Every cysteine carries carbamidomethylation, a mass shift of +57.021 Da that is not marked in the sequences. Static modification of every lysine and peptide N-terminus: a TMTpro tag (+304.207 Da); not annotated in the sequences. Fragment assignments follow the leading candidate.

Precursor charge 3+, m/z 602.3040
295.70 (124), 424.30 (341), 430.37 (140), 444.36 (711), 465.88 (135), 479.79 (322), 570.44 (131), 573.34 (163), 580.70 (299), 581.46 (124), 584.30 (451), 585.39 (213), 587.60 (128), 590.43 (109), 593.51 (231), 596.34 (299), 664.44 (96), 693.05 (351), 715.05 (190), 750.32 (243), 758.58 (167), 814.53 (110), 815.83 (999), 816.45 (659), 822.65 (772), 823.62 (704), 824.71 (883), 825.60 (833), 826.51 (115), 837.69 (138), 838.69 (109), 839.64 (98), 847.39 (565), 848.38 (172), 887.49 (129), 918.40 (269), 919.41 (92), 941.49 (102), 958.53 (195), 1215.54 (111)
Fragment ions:
y8	750.32
y9 +P	847.39
y9²⁺	424.30
y10 +A	918.40
y13 +PAE	1215.54
b2 +RE	590.43
b2²⁺	295.70
b5 +PAE	887.49
b5²⁺	444.36
b6 +A	958.53
b6²⁺	479.79
b12²⁺	693.05
b14²⁺ +MD	815.83
b2-NH3	573.34
b6-NH3	941.49
b13²⁺ or b4	758.58
p-H2O³⁺	596.34
y9 iso1	848.38
y10 iso1	919.41
Call: REPAEAPGGGTGMDR
P(correct): 99%
Modified residues: only the fixed ones
Elemental formula: C67[13C]7H122N22[15N]2O26S
Calculated monoisotopic mass: 1803.8858 Da
Intensity explained: 45%
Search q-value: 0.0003

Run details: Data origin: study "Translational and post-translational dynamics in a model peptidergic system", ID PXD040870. Sample origin: Rattus norvegicus. The peptides result from digestion with trypsin. These are CID spectra acquired on Orbitrap Fusion Lumos. Expect fragment mass errors of up to 0.5 m/z.